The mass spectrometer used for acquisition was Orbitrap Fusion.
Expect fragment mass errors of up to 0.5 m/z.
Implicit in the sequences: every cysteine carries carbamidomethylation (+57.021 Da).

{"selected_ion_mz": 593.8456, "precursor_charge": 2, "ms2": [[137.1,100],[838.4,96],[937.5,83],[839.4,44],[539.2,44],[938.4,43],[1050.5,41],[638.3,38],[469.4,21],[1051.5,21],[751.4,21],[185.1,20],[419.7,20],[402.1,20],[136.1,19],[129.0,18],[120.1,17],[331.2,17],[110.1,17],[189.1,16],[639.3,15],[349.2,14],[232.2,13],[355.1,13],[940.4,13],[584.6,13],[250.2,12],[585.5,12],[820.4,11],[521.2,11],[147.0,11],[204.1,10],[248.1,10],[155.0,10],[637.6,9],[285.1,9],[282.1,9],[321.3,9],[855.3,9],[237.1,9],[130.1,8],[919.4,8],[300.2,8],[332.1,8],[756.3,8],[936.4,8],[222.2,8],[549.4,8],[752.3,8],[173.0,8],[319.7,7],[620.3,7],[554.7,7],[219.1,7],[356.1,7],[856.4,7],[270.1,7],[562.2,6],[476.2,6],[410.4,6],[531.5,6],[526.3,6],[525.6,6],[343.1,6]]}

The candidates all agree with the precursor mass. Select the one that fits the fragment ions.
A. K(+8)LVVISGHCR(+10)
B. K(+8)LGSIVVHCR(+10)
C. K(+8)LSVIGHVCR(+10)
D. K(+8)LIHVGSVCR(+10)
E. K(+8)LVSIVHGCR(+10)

The answer is K(+8)LVSIVHGCR(+10), option E.

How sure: 0.99
What each peak is:
y7+: 838.4
y8+: 937.5
y7+ 13C: 839.4
y4+: 539.2
y8+ 13C: 938.4
y9+: 1050.5
y5+: 638.3
y8++: 469.4
y9+ 13C: 1051.5
y6+: 751.4
y1+: 185.1
y7++: 419.7
y3+: 402.1
b3-H2O+: 331.2
immonium H: 110.1
y5+ 13C: 639.3
b3+: 349.2
b2-H2O+: 232.2
b2+: 250.2
y7-H2O+: 820.4
y4-H2O+: 521.2
a3+: 321.3
a2+: 222.2
b5+: 549.4
y6+ 13C: 752.3
y5++: 319.7
y5-H2O+: 620.3
b5-H2O+: 531.5
y9++: 525.6